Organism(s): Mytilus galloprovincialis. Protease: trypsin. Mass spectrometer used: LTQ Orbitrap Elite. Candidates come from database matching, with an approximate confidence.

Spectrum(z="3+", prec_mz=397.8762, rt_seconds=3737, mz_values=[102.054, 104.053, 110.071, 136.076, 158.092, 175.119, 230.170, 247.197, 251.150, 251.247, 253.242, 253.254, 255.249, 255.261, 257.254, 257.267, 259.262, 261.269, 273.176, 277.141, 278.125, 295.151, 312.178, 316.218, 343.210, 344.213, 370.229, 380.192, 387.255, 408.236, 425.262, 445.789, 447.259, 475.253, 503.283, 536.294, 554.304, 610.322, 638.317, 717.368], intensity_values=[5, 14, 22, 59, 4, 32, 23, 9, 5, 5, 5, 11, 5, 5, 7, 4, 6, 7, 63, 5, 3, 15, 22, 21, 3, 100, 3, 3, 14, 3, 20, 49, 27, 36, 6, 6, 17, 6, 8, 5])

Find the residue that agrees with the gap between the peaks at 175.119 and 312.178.
Spacing 137.059 -> histidine (H), residue mass 137.059.

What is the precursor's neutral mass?
1190.607 Da, found by subtracting 1.00728 from the m/z and multiplying the difference by 3.

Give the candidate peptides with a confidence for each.
* (tmt)-NMYELHR, 0.99

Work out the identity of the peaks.
* 175.119 = y1
* 312.178 = y2
* 425.262 = y3
* 554.304 = y4
* 717.368 = y5
* 344.213 = b1
* 475.253 = b2
* 638.317 = b3
* 158.092 = y1-NH3
* 295.151 = y2-NH3
* 408.236 = y3-NH3
* 536.294 = y4-H2O
* 316.218 = a1
* 447.259 = a2
* 610.322 = a3
* 251.150 = int LH
* 380.192 = int ELH
* 102.054 = E immonium
* 104.053 = M immonium
* 110.071 = H immonium
* 136.076 = Y immonium
* 230.170 = whole tag

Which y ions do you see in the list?
y1, y2, y3, y4 and y5.

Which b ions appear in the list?
b1, b2 and b3.

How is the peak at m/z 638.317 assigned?
The signal at m/z 638.317 is annotated b3: the first 3 residues (NMY), charge 1+.